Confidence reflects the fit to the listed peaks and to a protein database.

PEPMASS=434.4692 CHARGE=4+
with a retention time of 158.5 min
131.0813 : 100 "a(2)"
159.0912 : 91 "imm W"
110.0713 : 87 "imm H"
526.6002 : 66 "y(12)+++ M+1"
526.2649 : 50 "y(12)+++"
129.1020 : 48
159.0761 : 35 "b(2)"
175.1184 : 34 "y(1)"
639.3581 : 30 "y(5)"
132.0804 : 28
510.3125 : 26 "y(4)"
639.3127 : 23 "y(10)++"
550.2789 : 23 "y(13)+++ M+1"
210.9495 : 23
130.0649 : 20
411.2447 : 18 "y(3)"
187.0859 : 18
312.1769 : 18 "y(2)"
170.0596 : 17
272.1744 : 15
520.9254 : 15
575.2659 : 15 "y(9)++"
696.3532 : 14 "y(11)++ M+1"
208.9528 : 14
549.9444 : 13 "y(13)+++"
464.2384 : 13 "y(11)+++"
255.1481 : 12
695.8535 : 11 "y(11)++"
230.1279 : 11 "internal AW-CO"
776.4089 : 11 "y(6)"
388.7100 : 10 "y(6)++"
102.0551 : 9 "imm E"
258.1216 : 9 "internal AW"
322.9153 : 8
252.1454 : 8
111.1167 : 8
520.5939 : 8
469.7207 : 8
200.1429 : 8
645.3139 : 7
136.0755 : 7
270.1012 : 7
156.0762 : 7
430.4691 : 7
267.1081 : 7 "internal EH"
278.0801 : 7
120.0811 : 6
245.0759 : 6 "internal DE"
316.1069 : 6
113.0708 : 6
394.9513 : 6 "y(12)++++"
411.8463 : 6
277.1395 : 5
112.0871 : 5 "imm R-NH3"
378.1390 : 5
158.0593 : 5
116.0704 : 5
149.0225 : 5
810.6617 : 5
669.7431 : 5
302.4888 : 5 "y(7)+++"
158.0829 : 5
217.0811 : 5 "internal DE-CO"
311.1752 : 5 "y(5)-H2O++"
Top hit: SAWLKDEEHEVVHR [0.99]
Formula: C76H115N23O24 | Backbone bonds with an ion: 12 of 13 | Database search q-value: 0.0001 | Protein match: procollagen-proline 4-dioxygenase (bma-dpy-18.2, A0A1P6BZ71) | Location: 380-393 | Protein's organism: Brugia malayi | Neutral mass: 1733.848 Da | Order not shown by the fragments: D6-E7

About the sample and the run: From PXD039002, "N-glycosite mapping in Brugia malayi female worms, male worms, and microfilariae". In terms of species, the sample is from Brugia malayi. Peptides were generated by digestion with trypsin. Run on Q Exactive.